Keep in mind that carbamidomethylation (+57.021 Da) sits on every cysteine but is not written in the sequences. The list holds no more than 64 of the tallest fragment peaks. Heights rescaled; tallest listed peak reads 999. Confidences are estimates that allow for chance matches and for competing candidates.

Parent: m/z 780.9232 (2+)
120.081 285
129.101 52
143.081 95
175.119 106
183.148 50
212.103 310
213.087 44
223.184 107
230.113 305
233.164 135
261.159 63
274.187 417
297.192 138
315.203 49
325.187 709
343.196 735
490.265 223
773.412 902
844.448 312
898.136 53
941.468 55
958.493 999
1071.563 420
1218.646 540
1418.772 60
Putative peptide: [Carbamyl]-VSIFINAPLSSDVR
Est. probability: 0.90
Other candidates: -
Elemental formula: C69H113N19O22; Calculated monoisotopic mass: 1559.8308 Da; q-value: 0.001; From protein: SnoaL-like domain-containing protein (NVIE_013000, A0A060HJT8); Observed mass: 1559.832 Da
Marked peaks: F immonium at 120.081; b1 at 143.081; y1 at 175.119; b2-H2O at 212.103; b2 at 230.113; IF-CO internal at 233.164; IF internal at 261.159; y2 at 274.187; a3 at 315.203; b3-H2O at 325.187; b3 at 343.196; b4 at 490.265; y7 at 773.412; y8 at 844.448; y9-NH3 at 941.468; y9 at 958.493; y11 at 1218.646; y13 at 1418.772

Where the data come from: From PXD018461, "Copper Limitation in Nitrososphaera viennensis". Taxon: Nitrososphaera viennensis EN76. Recorded for this sample: strain: EN76; material: cells; treatment: copper limitation (TETA chelator); time: 13 days; extract: TRIzol protein extract. The protease here was trypsin. Instrument | Q Exactive Plus. Note that fragments of known charge are reported as if singly charged.